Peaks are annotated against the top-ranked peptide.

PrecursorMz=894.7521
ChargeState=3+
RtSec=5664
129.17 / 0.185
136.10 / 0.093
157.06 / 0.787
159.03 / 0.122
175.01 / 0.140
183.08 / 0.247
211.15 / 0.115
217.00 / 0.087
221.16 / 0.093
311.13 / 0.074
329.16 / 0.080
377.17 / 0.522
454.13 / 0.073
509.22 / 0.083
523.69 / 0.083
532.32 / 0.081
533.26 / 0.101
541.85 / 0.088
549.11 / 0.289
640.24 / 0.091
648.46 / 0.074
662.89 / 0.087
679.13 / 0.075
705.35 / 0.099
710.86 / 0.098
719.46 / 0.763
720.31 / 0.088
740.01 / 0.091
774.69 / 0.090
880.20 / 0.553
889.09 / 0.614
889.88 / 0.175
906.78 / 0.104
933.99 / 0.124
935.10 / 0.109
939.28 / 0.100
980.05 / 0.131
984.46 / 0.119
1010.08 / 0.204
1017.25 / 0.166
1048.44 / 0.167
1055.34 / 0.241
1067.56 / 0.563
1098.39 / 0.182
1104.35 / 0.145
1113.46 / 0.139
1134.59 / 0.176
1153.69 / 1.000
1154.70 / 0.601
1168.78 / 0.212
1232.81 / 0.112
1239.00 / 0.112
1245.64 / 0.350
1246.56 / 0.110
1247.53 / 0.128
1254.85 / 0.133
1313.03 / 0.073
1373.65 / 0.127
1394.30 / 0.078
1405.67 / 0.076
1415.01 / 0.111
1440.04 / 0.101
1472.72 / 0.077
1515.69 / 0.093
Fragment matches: y1 +R at 175.01, y3 +TT at 377.17, y5 +GD at 549.11, y8(2+) +SRD at 454.13, y10(2+) +GT at 533.26, y13(2+) +QLM at 719.46, b3 +(ac)-SAQ at 329.16, b9 at 1017.25, b9(2+) at 509.22, b12 +LDQ at 1373.65, b18(2+) at 1010.08, b19(2+) +D at 1067.56, b21(2+) +GD at 1153.69, b23(2+) +TT at 1254.85, y1-H2O at 157.06, y10-NH3 at 1048.44, b2-H2O at 183.08, b3-H2O at 311.13, b10-NH3 at 1113.46, b11 or b23-H2O(2+) at 1245.64
Ranking:
#1 (ac)-SAQAQMRAMLDQLMGTSRDGDTTR (90%)
Modifications: acetylation on the N-terminus; Calculated mass: 2681.2320 Da; Precursor error: +0.9 ppm; Intensity explained: 48%; Bond coverage: 10 of 23; Source protein: Putative RNA-binding protein Luc7-like 2 (Luc7l2, Q7TNC4); Precursor neutral mass: 2681.234 Da

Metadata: Species of origin: Mus musculus. The sample was digested using trypsin. Note that the data were acquired on Orbitrap Fusion with HCD fragmentation. Fragments were measured at unit resolution, so match them within 0.5 m/z.